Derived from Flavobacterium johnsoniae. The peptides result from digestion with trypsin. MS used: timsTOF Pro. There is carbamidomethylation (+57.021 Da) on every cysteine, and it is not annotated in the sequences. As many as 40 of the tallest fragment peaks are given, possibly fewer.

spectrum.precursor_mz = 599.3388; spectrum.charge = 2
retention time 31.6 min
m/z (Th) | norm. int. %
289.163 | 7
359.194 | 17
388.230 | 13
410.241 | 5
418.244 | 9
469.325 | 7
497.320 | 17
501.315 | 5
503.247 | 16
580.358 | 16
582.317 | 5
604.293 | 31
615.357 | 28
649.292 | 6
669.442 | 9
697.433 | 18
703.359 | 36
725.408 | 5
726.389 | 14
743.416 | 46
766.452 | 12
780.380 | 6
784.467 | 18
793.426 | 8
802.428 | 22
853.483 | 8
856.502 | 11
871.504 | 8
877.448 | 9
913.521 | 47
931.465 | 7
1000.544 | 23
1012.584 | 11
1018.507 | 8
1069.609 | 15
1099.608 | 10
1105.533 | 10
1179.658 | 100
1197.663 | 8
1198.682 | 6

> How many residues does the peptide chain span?
Its length is 11 residues.

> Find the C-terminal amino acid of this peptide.
R, that is, arginine.

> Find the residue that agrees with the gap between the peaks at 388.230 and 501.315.
Between the peaks lies a gap of 113.085, matching leucine or isoleucine (L/I), for which the residue mass is 113.084.

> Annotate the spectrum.
289.163 [y2]; 388.230 [y3]; 501.315 [y4]; 615.357 [y5]; 743.416 [y6]; 856.502 [y7]; 913.521 [y8]; 1012.584 [y9]; 1069.609 [y10]; 726.389 [y6-17]; 793.426 [b8-17]; 1197.663 [precursor]

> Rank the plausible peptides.
QGVGLQNIVNR - 99%

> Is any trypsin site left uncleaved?
No site was missed.

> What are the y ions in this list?
y2, y3, y4, y5, y6, y7, y8, y9 and y10.

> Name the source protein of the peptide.
Histidine kinase (BKM63_00585, A0A1J7CD20), residues 306 to 316; the same sequence is also encoded elsewhere (other genes: 1).